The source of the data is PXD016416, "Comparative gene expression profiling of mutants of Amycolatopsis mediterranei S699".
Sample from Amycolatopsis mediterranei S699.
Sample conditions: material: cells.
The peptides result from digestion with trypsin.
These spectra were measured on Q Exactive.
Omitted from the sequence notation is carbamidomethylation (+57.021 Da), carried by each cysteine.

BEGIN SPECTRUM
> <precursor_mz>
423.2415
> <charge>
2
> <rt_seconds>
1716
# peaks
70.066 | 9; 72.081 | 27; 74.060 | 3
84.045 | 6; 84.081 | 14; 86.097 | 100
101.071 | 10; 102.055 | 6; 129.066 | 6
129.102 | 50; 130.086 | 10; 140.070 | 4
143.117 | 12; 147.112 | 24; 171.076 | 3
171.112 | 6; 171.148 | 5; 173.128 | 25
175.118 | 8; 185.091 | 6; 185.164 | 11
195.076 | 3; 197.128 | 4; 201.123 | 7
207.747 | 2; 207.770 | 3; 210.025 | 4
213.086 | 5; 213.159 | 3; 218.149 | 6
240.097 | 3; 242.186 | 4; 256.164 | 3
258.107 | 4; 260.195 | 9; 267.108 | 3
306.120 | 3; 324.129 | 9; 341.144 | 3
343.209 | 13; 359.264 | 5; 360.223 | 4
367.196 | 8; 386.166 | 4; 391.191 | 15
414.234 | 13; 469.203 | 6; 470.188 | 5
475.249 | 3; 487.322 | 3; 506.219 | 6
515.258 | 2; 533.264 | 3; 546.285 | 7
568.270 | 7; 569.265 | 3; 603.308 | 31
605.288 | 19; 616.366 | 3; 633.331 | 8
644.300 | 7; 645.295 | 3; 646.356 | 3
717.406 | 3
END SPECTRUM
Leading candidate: QTEQVIK
Certainty: 0.99
Explained intensity: 52% | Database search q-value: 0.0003 | From protein: Phosphate-specific transport system accessory protein PhoU (RAM_46175, A0A9R0UEB2) | Organism: Amycolatopsis mediterranei | Precursor neutral mass: 844.468 Da | Stretches of unproven order: none
Ion assignments:
ion	m/z
y1+ +K	147.11
y2+ +I	260.20
y3+ +V	359.26
y4+ +Q	487.32
y5+ +E	616.37
y6+ +T	717.41
y1-H2O+	129.10
y1-NH3+	130.09
y2-H2O+	242.19
b2-NH3+	213.09
b3-H2O+	341.14
b4-H2O+	469.20
b4-NH3+	470.19
b5-H2O+	568.27
a1+	101.07
precursor-H2O++	414.23
Imm-V	72.08
Imm-T	74.06
Imm-E-H2O	84.05
Imm-K-NH3	84.08
Imm-L/I	86.10
Imm-E	102.06
Another precursor seems to contribute: AGLGADAAAK, 2+, precursor 422.73. Ions: b2+ 129.07, y2+ 218.15, y4+ 360.22, y5+ 475.25, y6+ 546.29, y7+ 603.31